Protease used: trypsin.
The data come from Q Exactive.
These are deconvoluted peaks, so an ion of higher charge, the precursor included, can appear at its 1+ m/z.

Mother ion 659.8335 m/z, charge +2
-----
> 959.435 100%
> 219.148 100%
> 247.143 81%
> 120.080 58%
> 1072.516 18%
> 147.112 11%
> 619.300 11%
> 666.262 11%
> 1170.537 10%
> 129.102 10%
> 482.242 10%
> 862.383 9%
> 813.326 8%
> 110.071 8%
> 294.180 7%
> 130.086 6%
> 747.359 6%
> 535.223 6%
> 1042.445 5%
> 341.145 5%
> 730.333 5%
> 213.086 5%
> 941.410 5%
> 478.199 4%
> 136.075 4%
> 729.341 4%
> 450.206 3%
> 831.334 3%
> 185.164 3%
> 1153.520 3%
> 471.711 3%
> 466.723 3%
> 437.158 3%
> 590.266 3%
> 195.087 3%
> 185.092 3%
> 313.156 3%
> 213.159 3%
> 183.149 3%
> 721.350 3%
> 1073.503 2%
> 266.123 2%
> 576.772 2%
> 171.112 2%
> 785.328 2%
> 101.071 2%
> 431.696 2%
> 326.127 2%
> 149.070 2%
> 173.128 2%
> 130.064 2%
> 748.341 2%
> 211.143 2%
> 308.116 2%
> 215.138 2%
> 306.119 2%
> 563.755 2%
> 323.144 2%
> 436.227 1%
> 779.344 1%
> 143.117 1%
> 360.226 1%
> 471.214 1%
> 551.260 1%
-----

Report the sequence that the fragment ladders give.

Since the precursor at m/z 659.8335 has charge 2+, its neutral mass is 1317.652 Da.

y series, read from the C-terminus, beginning at water plus a proton (19.018):
y1 147.112: +128.094 = K
y2 294.180: +147.068 = F
y4 482.242: +188.062 = a gap consistent with G + M, or S + T
y5 619.300: +137.058 = H
y6 747.359: +128.059 = Q
y7 862.383: +115.024 = D
y8 959.435: +97.052 = P
y9 1072.516: +113.081 = L/I
Last y ion to whole peptide (MH+): 246.14 = a gap consistent with F + V

b-ion series, N-terminus onward, starting at 1.007 (a proton):
b2 247.143: +246.136 = a gap consistent with F + V
b3 360.226: +113.083 = L/I

What the steps support is [246.136]LPDQH[188.062]FK; they leave the rest open. Any L could be I.

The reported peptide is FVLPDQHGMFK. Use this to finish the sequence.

FV accounts for the 246.136 gap (calc. 246.137).
GM accounts for the 188.062 gap (calc. 188.062).
Its calculated mass is 1317.654 Da, and the precursor gives 1317.652.

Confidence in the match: high
What each peak is: 101.07 imm. Q; 110.07 imm. H; 120.08 imm. F; 129.10 y1-H2O; 130.09 y1-NH3; 147.11 y1; 183.15 int LP-CO; 185.09 int PD-CO; 185.16 int VL-CO; 195.09 int HG; 211.14 int LP; 213.09 int PD; 213.16 int VL; 219.15 a2; 247.14 b2; 266.12 int QH; 294.18 y2; 323.14 int QHG; 326.13 int HGM; 341.15 int PDQ; 360.23 b3; 431.70 y7²⁺; 471.21 y8-H2O²⁺; 471.71 y8-NH3²⁺; 478.20 int PDQH; 482.24 y4; 535.22 int PDQHG; 619.30 y5; 666.26 int PDQHGM; 730.33 y6-NH3; 747.36 y6; 862.38 y7; 959.44 y8; 1072.52 y9